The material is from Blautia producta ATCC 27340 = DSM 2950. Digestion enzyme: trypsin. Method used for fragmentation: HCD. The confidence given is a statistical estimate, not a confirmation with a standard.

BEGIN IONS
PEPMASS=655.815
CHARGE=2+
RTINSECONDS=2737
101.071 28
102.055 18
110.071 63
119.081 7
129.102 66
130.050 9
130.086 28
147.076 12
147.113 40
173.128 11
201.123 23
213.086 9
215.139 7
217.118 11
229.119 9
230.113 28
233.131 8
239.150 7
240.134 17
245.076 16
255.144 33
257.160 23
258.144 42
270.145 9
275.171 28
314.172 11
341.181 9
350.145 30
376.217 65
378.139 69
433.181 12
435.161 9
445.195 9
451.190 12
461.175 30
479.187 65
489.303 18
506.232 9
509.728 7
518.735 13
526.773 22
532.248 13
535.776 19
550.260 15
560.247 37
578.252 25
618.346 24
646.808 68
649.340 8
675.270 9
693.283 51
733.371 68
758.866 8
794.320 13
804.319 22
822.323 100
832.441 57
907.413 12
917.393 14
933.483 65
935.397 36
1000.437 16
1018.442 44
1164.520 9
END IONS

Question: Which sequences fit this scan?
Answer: [Gln->pyro-Glu]-QEHTVDEITQK - 0.99

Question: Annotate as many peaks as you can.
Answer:
mz,ion
101.071,Imm-Q
102.055,Imm-E
110.071,Imm-H
129.102,y_1-18
130.086,y_1-17
147.113,y_1
173.128,int. TV-28
201.123,int. TV
213.086,a_2
215.139,int. IT
230.113,int. TQ
245.076,int. DE
257.160,y_2-18
258.144,y_2-17
275.171,y_2
350.145,a_3
376.217,y_3
378.139,b_3
445.195,int. TVDE
451.190,a_4
461.175,b_4-18
479.187,b_4
489.303,y_4
509.728,b_9-18^2
518.735,b_9^2
526.773,y_9-18^2
535.776,y_9^2
550.260,a_5
560.247,b_5-18
578.252,b_5
618.346,y_5
646.808,prec-18^2
675.270,b_6-18
693.283,b_6
733.371,y_6
804.319,b_7-18
822.323,b_7
832.441,y_7
917.393,b_8-18
933.483,y_8
1018.442,b_9-18
1164.520,b_10

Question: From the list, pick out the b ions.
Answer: b3, b4, b5, b6, b7, b9 and b10.

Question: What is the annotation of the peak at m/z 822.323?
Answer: Peak m/z 822.323 -> b_7: the first 7 residues (QEHTVDE), charge 1+.

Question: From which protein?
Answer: Uncharacterized protein (GXM18_17805, A0ABX6JAX7), residues 167 to 177.

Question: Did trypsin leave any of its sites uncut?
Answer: None.